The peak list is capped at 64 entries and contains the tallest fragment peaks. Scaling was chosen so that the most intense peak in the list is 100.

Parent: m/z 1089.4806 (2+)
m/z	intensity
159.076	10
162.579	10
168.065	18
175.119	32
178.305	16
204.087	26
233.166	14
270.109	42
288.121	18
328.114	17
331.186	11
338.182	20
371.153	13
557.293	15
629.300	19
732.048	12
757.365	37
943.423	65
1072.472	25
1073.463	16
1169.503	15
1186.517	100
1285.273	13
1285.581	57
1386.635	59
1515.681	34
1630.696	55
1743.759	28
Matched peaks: [(1186.52, "y9+"), (943.42, "y7+"), (1386.64, "y11+"), (1285.58, "y10+"), (1630.70, "y13+"), (270.11, "b3-H2O+"), (757.37, "y5+"), (1515.68, "y12+"), (175.12, "y1+"), (1743.76, "y14+"), (1072.47, "y8+"), (338.18, "y2+"), (629.30, "y4+"), (288.12, "b3+"), (1169.50, "y9-NH3+"), (159.08, "b2+")]
Candidates, best first:
* GTEFLDETVNEGEQYQYR (confidence 90%)
Modifications: none
Elemental formula: C94H136N24O36
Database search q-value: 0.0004
Neutral mass: 2176.947 Da
Residues whose order the peaks leave open: G1-T2, G12-E13, Y15-Q16

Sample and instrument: Experimental condition: organism: Pseudodiploria strigosa; material: coral nubbin (tissue with skeleton). The proteins had been digested by trypsin. The peptides were measured on Orbitrap Fusion Lumos.